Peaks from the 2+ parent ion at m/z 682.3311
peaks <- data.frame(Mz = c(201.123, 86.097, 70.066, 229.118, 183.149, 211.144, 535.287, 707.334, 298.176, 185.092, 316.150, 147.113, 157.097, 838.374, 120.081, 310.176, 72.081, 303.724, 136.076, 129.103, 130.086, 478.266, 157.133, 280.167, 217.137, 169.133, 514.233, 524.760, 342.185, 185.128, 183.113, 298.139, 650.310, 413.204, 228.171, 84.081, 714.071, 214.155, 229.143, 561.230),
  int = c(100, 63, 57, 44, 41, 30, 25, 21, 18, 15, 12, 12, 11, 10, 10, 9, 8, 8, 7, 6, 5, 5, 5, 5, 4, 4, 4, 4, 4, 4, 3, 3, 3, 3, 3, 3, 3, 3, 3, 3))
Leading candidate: DISPLMGDGPAYK, probability 99%
PTMs: none
Formula: C60H94N14O20S
Calculated monoisotopic mass: 1362.6490 Da
Bonds covered: 10 of 12
From protein: Adenine phosphoribosyltransferase (apt, A0A3F3GYN1)
Residues: 25-37
Species: Fructobacillus tropaeoli
Residues whose order the peaks leave open: D1-I2, P10-A11
Identified fragments: imm(P) at 70.07, imm(K-NH3) at 84.08, imm(L/I) at 86.10, y1-H2O at 129.10, y1-NH3 at 130.09, imm(Y) at 136.08, y1 at 147.11, int. SP-CO at 157.10, int. PL-CO at 183.15, int. SP at 185.09, a2 at 201.12, int. PL at 211.14, b2 at 229.12, int. ISP-H2O at 280.17, b3-H2O at 298.14, int. ISP at 298.18, y2 at 310.18, b3 at 316.15, int. PLM at 342.19, b4 at 413.20, y4 at 478.27, int. PLMGD at 514.23, y10^2+ at 524.76, y5 at 535.29, y6 at 650.31, y7 at 707.33, y8 at 838.37

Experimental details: This one is from Fructobacillus tropaeoli. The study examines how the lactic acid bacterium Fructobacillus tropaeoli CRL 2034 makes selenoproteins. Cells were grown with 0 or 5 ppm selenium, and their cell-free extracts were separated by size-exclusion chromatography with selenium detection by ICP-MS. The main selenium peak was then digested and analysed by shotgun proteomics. The sample: strain: CRL 2034; material: cell-free extract; medium: MRSf; time: 24 h growth; extract: size-exclusion chromatography selenium peak fraction, trypsin digest. The proteins had been digested by trypsin. Fragmentation was carried out by HCD, with Q Exactive HF as the instrument.